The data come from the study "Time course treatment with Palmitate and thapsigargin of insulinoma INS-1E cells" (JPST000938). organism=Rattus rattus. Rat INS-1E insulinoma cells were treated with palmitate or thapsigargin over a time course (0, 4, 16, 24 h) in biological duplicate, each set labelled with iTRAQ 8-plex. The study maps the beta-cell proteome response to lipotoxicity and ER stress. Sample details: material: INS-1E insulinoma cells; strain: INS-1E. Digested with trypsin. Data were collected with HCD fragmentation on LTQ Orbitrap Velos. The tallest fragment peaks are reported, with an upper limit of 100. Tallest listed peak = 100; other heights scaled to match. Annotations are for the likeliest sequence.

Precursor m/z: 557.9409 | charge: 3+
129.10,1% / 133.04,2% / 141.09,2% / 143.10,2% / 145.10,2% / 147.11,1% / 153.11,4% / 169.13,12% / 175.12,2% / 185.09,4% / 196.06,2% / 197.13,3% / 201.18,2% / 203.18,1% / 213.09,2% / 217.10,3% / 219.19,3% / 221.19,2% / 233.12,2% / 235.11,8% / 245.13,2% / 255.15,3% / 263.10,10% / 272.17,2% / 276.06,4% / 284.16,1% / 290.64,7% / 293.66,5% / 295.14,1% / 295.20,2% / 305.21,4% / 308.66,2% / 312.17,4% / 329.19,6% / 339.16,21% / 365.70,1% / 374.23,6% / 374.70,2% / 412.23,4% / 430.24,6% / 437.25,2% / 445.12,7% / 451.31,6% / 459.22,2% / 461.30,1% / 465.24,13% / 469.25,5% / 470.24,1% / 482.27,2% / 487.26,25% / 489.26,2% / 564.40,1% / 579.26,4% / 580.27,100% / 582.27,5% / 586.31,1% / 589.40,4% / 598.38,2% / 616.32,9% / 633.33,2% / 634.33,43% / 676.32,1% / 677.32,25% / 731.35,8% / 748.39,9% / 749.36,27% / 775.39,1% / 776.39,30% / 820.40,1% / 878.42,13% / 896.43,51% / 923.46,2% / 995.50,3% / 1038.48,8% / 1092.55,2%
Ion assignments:
133.04,imm. C(cam)
169.13,PV-CO internal
175.12,y1
185.09,DP-CO internal
197.13,PV internal
213.09,DP internal
235.11,FD-CO internal
255.15,y2-NH3
263.10,FD internal
272.17,y2
305.21,cleaved tag
308.66,y6-H2O++
312.17,y3-NH3
329.19,y3
412.23,y4-H2O
430.24,y4
437.25,a1
459.22,DPVF internal
465.24,b1
469.25,y5-H2O
470.24,y5-NH3
487.26,y5
580.27,b2
616.32,y6-H2O
634.33,y6
677.32,b3
731.35,y7-H2O
748.39,a4
749.36,y7
776.39,b4
878.42,y8-H2O
896.43,y8
923.46,b5
995.50,y9
1038.48,b6
1092.55,y10
Match: (+304.21)-C(+57.02)DPVFDFGTGPR (secure, 99%)
PTMs: an iTRAQ 8-plex tag on the N-terminus and carbamidomethylation on C1; Monoisotopic mass: 1670.8029 Da; Intensity explained: 79%; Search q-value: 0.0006